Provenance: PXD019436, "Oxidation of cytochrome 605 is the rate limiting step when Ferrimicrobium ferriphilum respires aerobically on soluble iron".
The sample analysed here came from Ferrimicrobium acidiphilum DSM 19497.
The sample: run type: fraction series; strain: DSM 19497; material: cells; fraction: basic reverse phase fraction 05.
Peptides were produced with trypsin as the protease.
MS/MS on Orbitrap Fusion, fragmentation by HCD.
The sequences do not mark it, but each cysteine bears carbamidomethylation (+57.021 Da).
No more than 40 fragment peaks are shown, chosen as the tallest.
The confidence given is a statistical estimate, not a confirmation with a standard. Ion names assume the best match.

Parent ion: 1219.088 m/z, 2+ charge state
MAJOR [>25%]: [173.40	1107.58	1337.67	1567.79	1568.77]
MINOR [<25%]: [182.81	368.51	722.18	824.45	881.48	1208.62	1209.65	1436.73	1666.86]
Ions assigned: 1107.58 y10; 1567.79 y14; 1337.67 y12; 1208.62 y11; 881.48 y8; 1666.86 y15; 1436.73 y13; 824.45 y7
Best hit: LQDNDGGAVMVETPEGPQPVEVR (confidence 90%)
Chemical formula: C102H165N29O38S
Theoretical neutral mass: 2436.1591 Da
Intensity explained: 56%
Bonds covered: 8 of 22
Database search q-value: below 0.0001
From protein: Uncharacterized protein (FEAC_01460, A0A0D8FYK0)
Location: 32-54
Protein's organism: Ferrimicrobium acidiphilum
Observed mass: 2436.161 Da
Termini: one end was not made by the enzyme
Order not shown by the fragments: L1-A8, P14-E15, P17-R23